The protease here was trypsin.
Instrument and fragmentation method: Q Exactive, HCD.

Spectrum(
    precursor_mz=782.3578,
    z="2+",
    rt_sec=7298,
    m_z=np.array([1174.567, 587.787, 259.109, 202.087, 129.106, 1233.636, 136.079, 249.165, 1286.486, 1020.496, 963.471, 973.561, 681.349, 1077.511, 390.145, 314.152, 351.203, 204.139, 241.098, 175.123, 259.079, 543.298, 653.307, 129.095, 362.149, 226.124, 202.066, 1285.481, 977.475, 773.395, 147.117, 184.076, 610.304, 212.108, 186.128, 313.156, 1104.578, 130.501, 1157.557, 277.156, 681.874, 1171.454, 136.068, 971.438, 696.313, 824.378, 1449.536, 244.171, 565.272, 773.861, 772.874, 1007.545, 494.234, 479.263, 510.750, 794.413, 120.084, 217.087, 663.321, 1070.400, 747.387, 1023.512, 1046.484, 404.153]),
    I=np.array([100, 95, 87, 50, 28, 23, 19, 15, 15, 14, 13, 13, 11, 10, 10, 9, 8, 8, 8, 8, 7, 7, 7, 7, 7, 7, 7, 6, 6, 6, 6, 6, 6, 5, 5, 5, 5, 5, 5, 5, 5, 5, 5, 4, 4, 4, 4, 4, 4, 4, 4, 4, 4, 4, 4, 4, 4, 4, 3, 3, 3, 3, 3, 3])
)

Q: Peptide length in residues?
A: 16 residues in total.

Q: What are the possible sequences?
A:
1. NSGMPGGPGQAMQFGK, probability 0.99

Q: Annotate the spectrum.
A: 351.203 [y3] | 362.149 [a4] | 390.145 [b4] | 479.263 [y4] | 494.234 [internal PGGPGQ] | 510.750 [y10^2] | 587.787 [y12^2] | 610.304 [y5] | 653.307 [y13^2] | 963.471 [y9] | 1020.496 [y10] | 1077.511 [y11] | 1174.567 [y12]

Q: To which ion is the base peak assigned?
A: Identity of m/z 1174.567: y12 - the last 12 residues (PGGPGQAMQFGK), charge 1+.

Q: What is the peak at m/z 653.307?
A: The peak at m/z 653.307 comes from y13^2, that is, the last 13 residues (MPGGPGQAMQFGK), charge 2+.

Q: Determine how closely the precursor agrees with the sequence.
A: A theoretical m/z of 782.3558 puts the error at +2.6 ppm.

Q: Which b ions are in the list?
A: b4.